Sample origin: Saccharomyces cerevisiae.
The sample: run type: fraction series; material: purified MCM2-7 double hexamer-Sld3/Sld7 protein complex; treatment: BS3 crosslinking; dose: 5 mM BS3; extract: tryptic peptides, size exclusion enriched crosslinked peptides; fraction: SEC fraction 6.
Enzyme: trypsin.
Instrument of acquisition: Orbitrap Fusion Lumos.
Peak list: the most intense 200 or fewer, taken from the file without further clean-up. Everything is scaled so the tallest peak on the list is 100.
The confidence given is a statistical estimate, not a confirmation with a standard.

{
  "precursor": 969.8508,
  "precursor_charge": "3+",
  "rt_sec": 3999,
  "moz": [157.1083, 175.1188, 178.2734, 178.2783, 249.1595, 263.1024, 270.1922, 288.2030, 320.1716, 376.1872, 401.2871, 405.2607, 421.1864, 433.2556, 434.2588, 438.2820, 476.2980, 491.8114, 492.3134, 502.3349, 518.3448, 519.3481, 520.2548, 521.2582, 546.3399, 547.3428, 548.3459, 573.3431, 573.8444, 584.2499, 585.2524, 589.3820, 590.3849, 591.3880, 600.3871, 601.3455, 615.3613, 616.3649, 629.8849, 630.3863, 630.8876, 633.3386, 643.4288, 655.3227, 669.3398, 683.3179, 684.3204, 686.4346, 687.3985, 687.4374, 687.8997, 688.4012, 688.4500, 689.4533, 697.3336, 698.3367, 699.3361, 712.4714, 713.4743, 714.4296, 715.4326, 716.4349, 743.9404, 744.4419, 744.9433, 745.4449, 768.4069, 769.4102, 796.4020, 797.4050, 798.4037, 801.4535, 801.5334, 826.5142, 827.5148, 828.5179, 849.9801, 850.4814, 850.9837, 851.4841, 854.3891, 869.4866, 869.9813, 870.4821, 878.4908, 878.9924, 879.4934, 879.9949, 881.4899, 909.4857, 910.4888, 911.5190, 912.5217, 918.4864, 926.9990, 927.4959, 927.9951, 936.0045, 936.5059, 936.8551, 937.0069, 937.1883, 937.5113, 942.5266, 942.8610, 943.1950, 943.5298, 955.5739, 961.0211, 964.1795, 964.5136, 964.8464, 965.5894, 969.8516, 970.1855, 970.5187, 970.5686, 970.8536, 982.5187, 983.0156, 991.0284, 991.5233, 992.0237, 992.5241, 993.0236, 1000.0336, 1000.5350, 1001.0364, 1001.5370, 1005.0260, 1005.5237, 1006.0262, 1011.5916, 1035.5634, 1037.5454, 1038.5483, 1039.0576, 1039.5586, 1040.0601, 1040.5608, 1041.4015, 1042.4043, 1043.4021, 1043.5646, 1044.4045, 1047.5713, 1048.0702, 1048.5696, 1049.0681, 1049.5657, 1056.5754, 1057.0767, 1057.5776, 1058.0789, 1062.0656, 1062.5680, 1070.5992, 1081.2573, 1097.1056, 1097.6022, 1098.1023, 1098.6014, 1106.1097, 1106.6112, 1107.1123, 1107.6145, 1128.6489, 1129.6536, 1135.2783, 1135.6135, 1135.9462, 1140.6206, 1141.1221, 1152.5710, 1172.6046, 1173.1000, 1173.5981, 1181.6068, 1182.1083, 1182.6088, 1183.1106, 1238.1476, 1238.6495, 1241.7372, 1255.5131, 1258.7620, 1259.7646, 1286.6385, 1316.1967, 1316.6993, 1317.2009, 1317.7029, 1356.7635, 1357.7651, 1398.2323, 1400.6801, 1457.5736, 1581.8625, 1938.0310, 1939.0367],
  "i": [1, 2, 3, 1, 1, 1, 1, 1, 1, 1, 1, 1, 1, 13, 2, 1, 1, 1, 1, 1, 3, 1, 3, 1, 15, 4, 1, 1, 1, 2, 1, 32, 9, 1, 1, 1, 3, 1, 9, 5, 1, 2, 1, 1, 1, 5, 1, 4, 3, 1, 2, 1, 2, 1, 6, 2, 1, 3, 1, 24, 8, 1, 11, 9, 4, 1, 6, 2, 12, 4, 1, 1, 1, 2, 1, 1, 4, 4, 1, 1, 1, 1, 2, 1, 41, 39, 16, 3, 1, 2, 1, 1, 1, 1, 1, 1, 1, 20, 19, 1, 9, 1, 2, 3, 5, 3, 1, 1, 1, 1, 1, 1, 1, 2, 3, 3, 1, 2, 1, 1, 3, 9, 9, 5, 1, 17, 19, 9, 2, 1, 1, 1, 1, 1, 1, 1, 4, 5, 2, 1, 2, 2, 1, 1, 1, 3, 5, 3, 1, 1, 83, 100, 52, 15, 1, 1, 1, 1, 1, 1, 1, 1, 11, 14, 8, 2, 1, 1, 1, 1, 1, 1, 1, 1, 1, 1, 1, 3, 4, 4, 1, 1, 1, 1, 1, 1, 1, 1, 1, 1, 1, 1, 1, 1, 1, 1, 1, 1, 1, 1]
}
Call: IYRLC(triox)VLQDGPDLDLYRNPLTLLR (90%)
Modified residues: trioxidation on C5
Formula: C129H211N35O39S
Share of listed intensity explained: 83%
Precursor neutral mass: 2906.531 Da
Order not fixed by the main ion series: I1-Y2, P19-L20
Assigned peaks:
m/z 157.1083: y1-H2O
m/z 175.1188: y1
m/z 249.1595: a2
m/z 270.1922: y2-H2O
m/z 288.2030: y2
m/z 320.1716: int(YR)
m/z 401.2871: y3
m/z 405.2607: a3
m/z 421.1864: int(RLC(triox))
m/z 433.2556: b3
m/z 434.2588: b3 iso1
m/z 491.8114: y8++
m/z 492.3134: y8++ iso1
m/z 502.3349: y4
m/z 518.3448: a4
m/z 519.3481: a4 iso1
m/z 520.2548: int(RLC(triox)V)
m/z 521.2582: int(RLC(triox)V) iso1
m/z 546.3399: b4
m/z 547.3428: b4 iso1
m/z 548.3459: b4 iso2
m/z 573.3431: y9++
m/z 573.8444: y9++ iso1
m/z 584.2499: int(YRLC(triox))
m/z 585.2524: int(YRLC(triox)) iso1
m/z 629.8849: y10++
m/z 630.3863: y10++ iso1
m/z 630.8876: y10++ iso2
m/z 669.3398: a5
m/z 687.3985: y11++
m/z 687.8997: y11++ iso1
m/z 688.4012: y11++ iso2
m/z 697.3336: b5
m/z 698.3367: b5 iso1
m/z 699.3361: b5 iso2
m/z 712.4714: y6
m/z 713.4743: y6 iso1
m/z 743.9404: y12++
m/z 744.4419: y12++ iso1
m/z 744.9433: y12++ iso2
m/z 745.4449: y12++ iso3
m/z 768.4069: a6
m/z 769.4102: a6 iso1
m/z 796.4020: b6
m/z 797.4050: b6 iso1
m/z 798.4037: b6 iso2
m/z 801.4535: y13++
m/z 826.5142: y7
m/z 827.5148: y7 iso1
m/z 828.5179: y7 iso2
m/z 849.9801: y14++
m/z 850.4814: y14++ iso1
m/z 850.9837: y14++ iso2
m/z 851.4841: y14++ iso3
m/z 869.4866: y15-H2O++
m/z 869.9813: y15-NH3++
m/z 870.4821: y15-NH3++ iso1
m/z 878.4908: y15++
m/z 878.9924: y15++ iso1
m/z 879.4934: y15++ iso2
m/z 879.9949: y15++ iso3
m/z 881.4899: a7
m/z 909.4857: b7
m/z 910.4888: b7 iso1
m/z 926.9990: y16-H2O++
m/z 927.4959: y16-NH3++
m/z 927.9951: y16-NH3++ iso1
m/z 936.0045: y16++
m/z 936.5059: y16++ iso1
m/z 937.0069: y16++ iso2
m/z 937.5113: y16++ iso3
m/z 964.1795: p-NH3+++
m/z 964.5136: p-NH3+++ iso1
m/z 964.8464: p-NH3+++ iso2
m/z 965.5894: y8-NH3
m/z 969.8516: p+++
m/z 970.1855: p+++ iso1
m/z 970.5187: p+++ iso2
m/z 970.8536: p+++ iso3
m/z 991.0284: y17-H2O++
m/z 991.5233: y17-NH3++
m/z 992.0237: y17-NH3++ iso1
m/z 992.5241: y17-NH3++ iso2
m/z 993.0236: y17-NH3++ iso3
m/z 1000.0336: y17++
m/z 1000.5350: y17++ iso1
m/z 1001.0364: y17++ iso2
m/z 1001.5370: y17++ iso3
m/z 1037.5454: b8
m/z 1038.5483: b8 iso1
m/z 1047.5713: y18-H2O++
m/z 1048.0702: y18-NH3++
m/z 1048.5696: y18-NH3++ iso1
m/z 1049.0681: y18-NH3++ iso2
m/z 1049.5657: y18-NH3++ iso3
m/z 1056.5754: y18++
m/z 1057.0767: y18++ iso1
m/z 1057.5776: y18++ iso2
m/z 1058.0789: y18++ iso3
m/z 1097.1056: y19-H2O++
m/z 1097.6022: y19-NH3++
m/z 1098.1023: y19-NH3++ iso1
m/z 1098.6014: y19-NH3++ iso2
m/z 1106.1097: y19++
m/z 1106.6112: y19++ iso1
m/z 1107.1123: y19++ iso2
m/z 1107.6145: y19++ iso3
m/z 1128.6489: y9-NH3
m/z 1129.6536: y9-NH3 iso1
m/z 1152.5710: b9
m/z 1172.6046: y20-H2O++
m/z 1173.1000: y20-H2O++ iso1
m/z 1173.5981: y20-H2O++ iso2
m/z 1181.6068: y20++
m/z 1182.1083: y20++ iso1
m/z 1182.6088: y20++ iso2
m/z 1183.1106: y20++ iso3
m/z 1238.1476: y21++
m/z 1238.6495: y21++ iso1
m/z 1241.7372: y10-NH3
m/z 1258.7620: y10
m/z 1259.7646: y10 iso1
m/z 1316.1967: y22++
m/z 1316.6993: y22++ iso1
m/z 1317.2009: y22++ iso2
m/z 1317.7029: y22++ iso3
m/z 1356.7635: y11-NH3
m/z 1357.7651: y11-NH3 iso1